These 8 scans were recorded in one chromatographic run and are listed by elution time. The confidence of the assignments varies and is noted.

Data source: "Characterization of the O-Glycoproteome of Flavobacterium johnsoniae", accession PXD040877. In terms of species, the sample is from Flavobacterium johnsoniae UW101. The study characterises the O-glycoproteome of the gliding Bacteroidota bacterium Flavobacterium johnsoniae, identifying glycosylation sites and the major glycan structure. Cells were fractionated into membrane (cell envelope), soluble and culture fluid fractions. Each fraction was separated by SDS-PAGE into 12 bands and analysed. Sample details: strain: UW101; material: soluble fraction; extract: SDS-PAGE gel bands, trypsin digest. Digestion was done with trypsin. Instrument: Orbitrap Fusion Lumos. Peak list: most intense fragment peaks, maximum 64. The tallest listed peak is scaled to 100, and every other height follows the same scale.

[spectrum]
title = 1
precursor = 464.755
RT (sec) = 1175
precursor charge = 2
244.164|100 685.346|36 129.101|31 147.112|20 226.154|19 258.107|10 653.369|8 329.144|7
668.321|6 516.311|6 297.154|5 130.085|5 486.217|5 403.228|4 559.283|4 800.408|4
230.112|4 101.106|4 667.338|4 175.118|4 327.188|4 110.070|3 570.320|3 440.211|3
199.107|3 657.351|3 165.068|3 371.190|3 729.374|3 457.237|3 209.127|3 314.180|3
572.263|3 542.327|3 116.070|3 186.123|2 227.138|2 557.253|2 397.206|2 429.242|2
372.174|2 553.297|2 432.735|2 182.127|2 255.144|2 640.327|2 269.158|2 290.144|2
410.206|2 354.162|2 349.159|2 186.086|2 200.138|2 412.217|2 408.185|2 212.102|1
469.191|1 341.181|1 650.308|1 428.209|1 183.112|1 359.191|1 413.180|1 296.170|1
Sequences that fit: {"KANE(+14.02)LDPK": 0.90}
PTMs: methylation on E4
Elemental formula: C40H69N11O14
Backbone bonds with an ion: 7 of 7
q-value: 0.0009
Source protein: Tetratricopeptide TPR_2 repeat protein (Fjoh_2585, A5FGQ1)
Interpreted peaks:
101.11,a1+
129.10,y1-H2O+
130.09,y1-NH3+
147.11,y1+
182.13,b2-H2O+
183.11,b2-NH3+
186.09,int. AN
200.14,b2+
226.15,y2-H2O+
227.14,y2-NH3+
230.11,int. NE(+14.02)-CO
244.16,y2+
258.11,int. NE(+14.02)
296.17,b3-H2O+
297.15,b3-NH3+
314.18,b3+
329.14,int. ANE(+14.02)
341.18,y3-H2O+
354.16,int. E(+14.02)LD-H2O
359.19,y3+
371.19,int. NE(+14.02)L
372.17,int. E(+14.02)LD
429.24,a4+
440.21,b4-NH3+
457.24,b4+
486.22,int. NE(+14.02)LD
542.33,a5+
553.30,b5-NH3+
570.32,b5+
657.35,a6+
667.34,b6-H2O+
668.32,b6-NH3+
685.35,b6+
729.37,y6+
800.41,y7+

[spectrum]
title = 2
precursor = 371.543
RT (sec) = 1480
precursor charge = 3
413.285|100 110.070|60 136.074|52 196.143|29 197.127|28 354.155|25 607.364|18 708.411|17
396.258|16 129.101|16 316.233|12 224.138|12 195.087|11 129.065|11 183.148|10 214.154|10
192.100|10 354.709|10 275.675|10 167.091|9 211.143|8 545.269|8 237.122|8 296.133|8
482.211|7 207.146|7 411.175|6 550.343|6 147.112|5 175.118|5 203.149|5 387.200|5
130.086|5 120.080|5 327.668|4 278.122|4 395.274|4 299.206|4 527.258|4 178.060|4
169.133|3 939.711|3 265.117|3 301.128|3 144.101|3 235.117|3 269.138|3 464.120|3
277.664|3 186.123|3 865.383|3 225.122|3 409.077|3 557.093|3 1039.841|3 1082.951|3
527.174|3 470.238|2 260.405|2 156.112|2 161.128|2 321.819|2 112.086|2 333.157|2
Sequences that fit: {"QIYTGHPLR(+28.03)": 0.90}
PTMs: dimethylation on R9
Elemental formula: C51H81N15O13
Backbone bonds with an ion: 6 of 8
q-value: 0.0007
Source protein: Citrate synthase (Fjoh_0367, A5FN11)
Interpreted peaks:
110.07,imm. H
136.07,imm. Y
167.09,int. GH-CO
183.15,int. PL-CO
186.12,y1-NH3+
195.09,int. GH
203.15,y1+
207.15,y3++
211.14,int. PL
214.15,a2+
224.14,b2-H2O+
225.12,b2-NH3+
235.12,int. HP
237.12,int. YT-CO
265.12,int. YT
275.68,y4++
278.12,int. TGH-H2O
296.13,int. TGH
299.21,y2-NH3+
316.23,y2+
354.71,y6++
387.20,b3-H2O+
395.27,y3-H2O+
396.26,y3-NH3+
413.29,y3+
545.27,b5-H2O+
550.34,y4+
607.36,y5+
708.41,y6+

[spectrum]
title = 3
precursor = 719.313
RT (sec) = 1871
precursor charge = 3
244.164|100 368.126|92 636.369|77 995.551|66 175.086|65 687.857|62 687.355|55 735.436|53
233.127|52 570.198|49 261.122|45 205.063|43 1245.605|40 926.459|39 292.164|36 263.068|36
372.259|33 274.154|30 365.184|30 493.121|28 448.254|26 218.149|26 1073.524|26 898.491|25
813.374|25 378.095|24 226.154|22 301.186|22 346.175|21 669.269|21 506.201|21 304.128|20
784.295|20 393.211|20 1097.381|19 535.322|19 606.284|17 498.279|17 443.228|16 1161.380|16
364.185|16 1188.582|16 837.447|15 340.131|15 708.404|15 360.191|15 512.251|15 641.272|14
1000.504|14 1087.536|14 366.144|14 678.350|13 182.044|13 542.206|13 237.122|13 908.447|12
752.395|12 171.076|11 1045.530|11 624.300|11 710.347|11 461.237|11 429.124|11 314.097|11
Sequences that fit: {"M(+31.99)GYWVDM(+15.99)DDPYVTYKPK": 0.60, "MGYW(+31.99)VDM(+15.99)DDPYVTYKPK": 0.25}
Positional isomers that this scan does not fully resolve.
Source protein: Isoleucine--tRNA ligase (ileS, A5FM29)
Interpreted peaks for the leading candidate:
226.15,y2-H2O+
244.16,y2+
346.18,int. YVT-H2O
360.19,int. PYV
364.19,int. YVT
372.26,y3+
378.10,int. DM(+15.99)D
393.21,int. TYK
461.24,int. PYVT
493.12,int. DM(+15.99)DD
498.28,y8++
535.32,y4+
542.21,a4+
570.20,b4+
624.30,int. PYVTY
636.37,y5+
641.27,a5+
669.27,b5+
735.44,y6+
752.40,int. PYVTYK
784.30,b6+
898.49,y7+
995.55,y8+
1097.38,b9-CH4SO+
1161.38,b9+

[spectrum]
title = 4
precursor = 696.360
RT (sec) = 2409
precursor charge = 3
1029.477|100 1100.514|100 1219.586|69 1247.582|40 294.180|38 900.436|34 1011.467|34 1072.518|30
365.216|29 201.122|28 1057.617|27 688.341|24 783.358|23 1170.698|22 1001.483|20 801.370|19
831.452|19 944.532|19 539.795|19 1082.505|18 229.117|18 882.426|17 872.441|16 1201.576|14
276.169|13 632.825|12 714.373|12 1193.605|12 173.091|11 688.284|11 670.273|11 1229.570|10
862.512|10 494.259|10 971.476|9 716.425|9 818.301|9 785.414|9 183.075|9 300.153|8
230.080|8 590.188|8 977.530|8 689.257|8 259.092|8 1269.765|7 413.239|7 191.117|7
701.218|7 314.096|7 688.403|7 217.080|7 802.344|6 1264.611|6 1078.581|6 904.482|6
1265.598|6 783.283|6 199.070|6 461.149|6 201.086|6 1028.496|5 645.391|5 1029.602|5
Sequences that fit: {"VEDSEEEVILLDAIE(+14.02)NKK": 0.85, "something unlisted": 0.15}
PTMs: methylation on E15
Elemental formula: C90H151N21O35
Backbone bonds with an ion: 9 of 17
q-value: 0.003
Source protein: oxoglutarate dehydrogenase (succinyl-transferring) (kgd, A5FKI2)
Interpreted peaks:
201.12,a2+
229.12,b2+
645.39,y5+
689.26,b6+
716.43,y6+
818.30,b7+
831.45,y7+
944.53,y8+
1057.62,y9+
1170.70,y10+
1269.77,y11+

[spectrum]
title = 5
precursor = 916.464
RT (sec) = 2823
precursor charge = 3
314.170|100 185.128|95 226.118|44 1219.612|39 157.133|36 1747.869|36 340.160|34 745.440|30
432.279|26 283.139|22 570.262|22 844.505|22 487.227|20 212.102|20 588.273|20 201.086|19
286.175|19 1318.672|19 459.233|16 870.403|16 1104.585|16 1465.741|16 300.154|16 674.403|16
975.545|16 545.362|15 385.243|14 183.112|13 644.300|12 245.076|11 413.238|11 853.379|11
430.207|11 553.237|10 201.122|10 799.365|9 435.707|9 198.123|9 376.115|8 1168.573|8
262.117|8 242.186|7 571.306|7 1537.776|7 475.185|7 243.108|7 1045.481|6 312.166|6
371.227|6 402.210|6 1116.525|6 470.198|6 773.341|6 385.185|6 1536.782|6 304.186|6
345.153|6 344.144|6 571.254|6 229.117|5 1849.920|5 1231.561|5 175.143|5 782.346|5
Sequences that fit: not identified

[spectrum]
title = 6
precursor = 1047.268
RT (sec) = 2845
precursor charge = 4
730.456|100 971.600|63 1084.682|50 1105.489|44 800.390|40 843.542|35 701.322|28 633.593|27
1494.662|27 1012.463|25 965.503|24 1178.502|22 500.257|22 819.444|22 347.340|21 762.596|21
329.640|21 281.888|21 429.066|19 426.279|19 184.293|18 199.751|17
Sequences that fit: {"VSETFHVPTVTDIHTNEDADM(+15.99)AAQYVDVLQIPAFLVR(+28.03)": 0.30, "something unlisted": 0.70}
Interpreted peaks:
701.32,b6+
730.46,y6+
800.39,b7+
843.54,y7+
971.60,y8+
1084.68,y9+

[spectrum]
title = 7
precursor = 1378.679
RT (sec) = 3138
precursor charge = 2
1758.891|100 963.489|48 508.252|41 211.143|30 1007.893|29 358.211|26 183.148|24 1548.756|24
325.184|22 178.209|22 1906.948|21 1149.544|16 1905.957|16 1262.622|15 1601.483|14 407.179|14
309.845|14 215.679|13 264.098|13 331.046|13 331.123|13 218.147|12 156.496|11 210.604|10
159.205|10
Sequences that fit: {"FYSENPLFPIANTIADINIDM(+31.99)IGR": 0.35, "something unlisted": 0.65}
Interpreted peaks:
183.15,int. PL-CO
211.14,int. PL
325.18,int. NPL
331.12,int. SEN
358.21,int. PLF
508.25,y4+
963.49,y8+
1149.54,y10+
1262.62,y11+
1548.76,y14+
1758.89,y16+
1905.96,y17+
1906.95,b17+

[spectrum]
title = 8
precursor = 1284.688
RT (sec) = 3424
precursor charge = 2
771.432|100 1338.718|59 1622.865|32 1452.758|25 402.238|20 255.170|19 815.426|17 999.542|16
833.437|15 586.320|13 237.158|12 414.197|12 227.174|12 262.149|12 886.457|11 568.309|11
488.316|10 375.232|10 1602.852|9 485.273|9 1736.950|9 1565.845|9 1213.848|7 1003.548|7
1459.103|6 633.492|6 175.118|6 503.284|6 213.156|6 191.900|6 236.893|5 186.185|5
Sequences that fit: {"(+42.01)-VLFTTQTLGLNPEILDGPEIISR": 0.90}
PTMs: acetylation on the N-terminus
Elemental formula: C116H190N28O37
Backbone bonds with an ion: 15 of 22
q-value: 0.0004
Source protein: N-acetylglucosamine kinase-like protein (Fjoh_4589, A5FB36)
Interpreted peaks:
175.12,y1+
227.17,a2+
237.16,b2-H2O+
255.17,b2+
262.15,y2+
375.23,y3+
402.24,b3+
485.27,b4-H2O+
488.32,y4+
503.28,b4+
586.32,b5-H2O+
771.43,y7+
815.43,b7-H2O+
833.44,b7+
886.46,y8+
999.54,y9+
1003.55,b9+
1338.72,y12+
1452.76,y13+
1565.85,y14+
1622.87,y15+